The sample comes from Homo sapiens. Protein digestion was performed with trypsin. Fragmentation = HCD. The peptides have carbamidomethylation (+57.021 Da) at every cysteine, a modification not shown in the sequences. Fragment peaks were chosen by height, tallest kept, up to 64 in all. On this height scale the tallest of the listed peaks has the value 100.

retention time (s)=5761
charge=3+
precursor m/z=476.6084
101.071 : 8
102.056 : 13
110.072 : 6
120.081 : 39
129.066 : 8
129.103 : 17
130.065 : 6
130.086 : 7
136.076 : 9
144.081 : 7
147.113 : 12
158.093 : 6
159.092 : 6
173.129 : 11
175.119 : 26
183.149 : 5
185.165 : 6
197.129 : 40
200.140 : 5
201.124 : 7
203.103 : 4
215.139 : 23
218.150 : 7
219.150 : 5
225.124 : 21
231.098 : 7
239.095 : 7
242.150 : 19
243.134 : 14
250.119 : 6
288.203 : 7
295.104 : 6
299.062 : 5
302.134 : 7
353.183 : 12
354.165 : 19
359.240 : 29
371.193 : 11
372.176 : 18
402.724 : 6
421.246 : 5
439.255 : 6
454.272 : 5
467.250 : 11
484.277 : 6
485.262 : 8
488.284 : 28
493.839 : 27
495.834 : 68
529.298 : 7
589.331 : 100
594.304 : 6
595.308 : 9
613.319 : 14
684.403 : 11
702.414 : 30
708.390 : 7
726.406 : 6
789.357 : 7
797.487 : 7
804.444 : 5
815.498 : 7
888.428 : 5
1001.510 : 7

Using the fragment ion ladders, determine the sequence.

The neutral mass is 1426.803 Da for the 3+ precursor at m/z 476.6084.

Reading the y ions from the C-terminus, with water plus a proton (19.018) as the start:
y1 175.119: +156.101 = R
y2 288.203: +113.084 = L/I
y3 359.240: +71.037 = A
y4 488.284: +129.044 = E
y5 589.331: +101.047 = T
y6 702.414: +113.083 = L/I
y7 815.498: +113.084 = L/I
From the last y ion up to MH+: 612.31 = an open gap

The b-ion series, read from the N-terminus, with a start of 1.007 (one proton):
b2 243.134: +242.127 = a mass that would fit E + L/I, or K + N
b3 372.176: +129.042 = E
b4 485.262: +113.086 = L/I
b5 613.319: +128.057 = Q
b6 726.406: +113.087 = L/I

Combined: [gap 242.127]ELQLLTEALR. These steps give only the mass of each gap. L stands for leucine or isoleucine, which have the same mass.

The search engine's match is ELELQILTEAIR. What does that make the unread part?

242.127: EL, 242.127 by calculation
Calculated mass 1426.803 Da; observed 1426.803 Da.

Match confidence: high, 99%
Identified fragments:
175.119: y1+
288.203: y2+
359.240: y3+
488.284: y4+
589.331: y5+
702.414: y6+
815.498: y7+
243.134: b2+
372.176: b3+
485.262: b4+
613.319: b5+
726.406: b6+
158.093: y1-NH3+
684.403: y6-H2O+
797.487: y7-H2O+
225.124: b2-H2O+
354.165: b3-H2O+
467.250: b4-H2O+
595.308: b5-H2O+
708.390: b6-H2O+
102.056: a1+
215.139: a2+
203.103: int(TE-CO)
231.098: int(TE)
242.150: int(LQ)
302.134: int(TEA)
353.183: int(ELQ-H2O)
371.193: int(ELQ)
484.277: int(LELQ)
101.071: immonium Q